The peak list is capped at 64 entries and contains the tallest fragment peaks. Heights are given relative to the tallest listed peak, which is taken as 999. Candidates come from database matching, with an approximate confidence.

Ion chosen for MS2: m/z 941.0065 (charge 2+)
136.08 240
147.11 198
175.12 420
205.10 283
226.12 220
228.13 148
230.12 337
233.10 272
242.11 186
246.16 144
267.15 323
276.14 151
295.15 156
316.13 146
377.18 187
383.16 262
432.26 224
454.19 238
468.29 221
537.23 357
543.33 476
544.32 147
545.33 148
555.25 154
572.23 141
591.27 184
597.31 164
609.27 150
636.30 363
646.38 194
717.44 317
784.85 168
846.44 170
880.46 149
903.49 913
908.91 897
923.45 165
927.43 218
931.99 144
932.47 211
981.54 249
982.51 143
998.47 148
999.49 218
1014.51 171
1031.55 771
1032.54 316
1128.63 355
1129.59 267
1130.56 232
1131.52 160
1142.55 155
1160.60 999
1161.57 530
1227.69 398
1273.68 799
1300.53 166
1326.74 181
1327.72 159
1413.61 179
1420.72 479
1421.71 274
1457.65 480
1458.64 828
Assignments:
| m/z | ion |
|---|---|
| 175.12 | y1 |
| 383.16 | b3 |
| 454.19 | b4 |
| 537.23 | b5-H2O |
| 543.33 | y5 |
| 636.30 | b6-H2O |
| 931.99 | parent-H2O++ |
| 932.47 | parent-NH3++ |
| 981.54 | y9 |
| 1128.63 | y10 |
| 1227.69 | y11 |
| 1326.74 | y12 |
Rank 1: (+27.99)-EPQATVVFTTHVPTLGR
Match confidence: 85%
Other contenders: another sequence or form, probability 15%
Formula: C84H133N23O26 | Calculated mass: 1879.9792 Da | Precursor error: +10.2 ppm | Cleavages seen: 8 of 16 | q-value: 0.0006 | Protein match: Laminin subunit alpha-5 (LAMA5, O15230) | Residues: 1282-1298 | Stretches of unproven order: E1-Q3, T9-V12, P13-G16

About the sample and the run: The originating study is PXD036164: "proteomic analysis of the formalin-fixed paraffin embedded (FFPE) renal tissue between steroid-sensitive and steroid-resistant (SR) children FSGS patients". Sampled organism(s): Homo sapiens. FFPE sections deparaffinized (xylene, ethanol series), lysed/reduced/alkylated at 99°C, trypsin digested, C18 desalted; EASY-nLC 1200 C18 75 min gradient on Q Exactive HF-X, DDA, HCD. Conditions of this sample: material: kidney biopsy, formalin-fixed paraffin-embedded; clinical group: focal segmental glomerulosclerosis (children). The enzyme used for digestion was trypsin. The experiment used HCD for fragmentation.